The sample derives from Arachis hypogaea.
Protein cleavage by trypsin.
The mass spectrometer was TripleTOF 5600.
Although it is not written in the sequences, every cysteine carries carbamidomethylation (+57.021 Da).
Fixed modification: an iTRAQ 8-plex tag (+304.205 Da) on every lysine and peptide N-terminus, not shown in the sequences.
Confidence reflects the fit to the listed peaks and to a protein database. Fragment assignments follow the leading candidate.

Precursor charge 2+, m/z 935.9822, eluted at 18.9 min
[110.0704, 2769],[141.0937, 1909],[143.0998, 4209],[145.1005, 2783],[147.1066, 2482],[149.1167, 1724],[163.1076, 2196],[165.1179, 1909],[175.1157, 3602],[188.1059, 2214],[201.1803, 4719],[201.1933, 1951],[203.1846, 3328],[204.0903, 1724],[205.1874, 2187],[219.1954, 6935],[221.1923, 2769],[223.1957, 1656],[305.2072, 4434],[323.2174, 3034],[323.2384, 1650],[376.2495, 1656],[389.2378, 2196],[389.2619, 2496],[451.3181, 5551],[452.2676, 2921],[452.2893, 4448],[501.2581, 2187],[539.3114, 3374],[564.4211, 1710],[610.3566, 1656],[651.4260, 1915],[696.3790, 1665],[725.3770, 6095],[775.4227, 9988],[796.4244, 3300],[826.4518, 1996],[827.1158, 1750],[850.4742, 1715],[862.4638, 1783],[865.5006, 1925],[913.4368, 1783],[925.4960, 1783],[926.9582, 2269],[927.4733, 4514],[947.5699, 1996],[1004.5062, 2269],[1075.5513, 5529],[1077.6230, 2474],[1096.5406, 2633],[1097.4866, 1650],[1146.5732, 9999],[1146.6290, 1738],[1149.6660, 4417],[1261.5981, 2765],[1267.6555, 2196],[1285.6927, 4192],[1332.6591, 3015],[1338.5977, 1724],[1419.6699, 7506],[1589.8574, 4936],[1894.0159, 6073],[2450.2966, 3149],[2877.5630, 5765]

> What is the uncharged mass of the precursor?
By the relation M = (m/z − 1.00728) × 2, M is 1869.950 Da.

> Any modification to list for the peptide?
Nope.

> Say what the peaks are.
{"175.1157": "y1 +R", "775.4227": "y7", "1004.5062": "y10 +GGD", "1075.5513": "y11 +A", "1146.5732": "y12 +A", "1261.5981": "y13 +D", "1332.6591": "y14 +A", "1419.6699": "y15 +S", "452.2893": "b1 +F", "539.3114": "b2 +S", "610.3566": "b3 +A", "725.3770": "b4 +D", "796.4244": "b5 +A", "1096.5406": "b9", "501.2581": "y4-NH3", "926.9582": "parent-H2O++", "927.4733": "parent-NH3++"}

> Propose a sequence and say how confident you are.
{"FSADAAGGDASVELTR": "99%"}

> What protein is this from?
Serine/threonine-protein phosphatase (Ahy_B03g067224, A0A445A6G8), residues 395 to 410 (other genes whose proteins hold it: 1).

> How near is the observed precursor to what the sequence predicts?
Referenced to the computed m/z of 935.9760, the error is +6.6 ppm.

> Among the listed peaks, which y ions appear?
y1, y7, y10, y11, y12, y13, y14 and y15.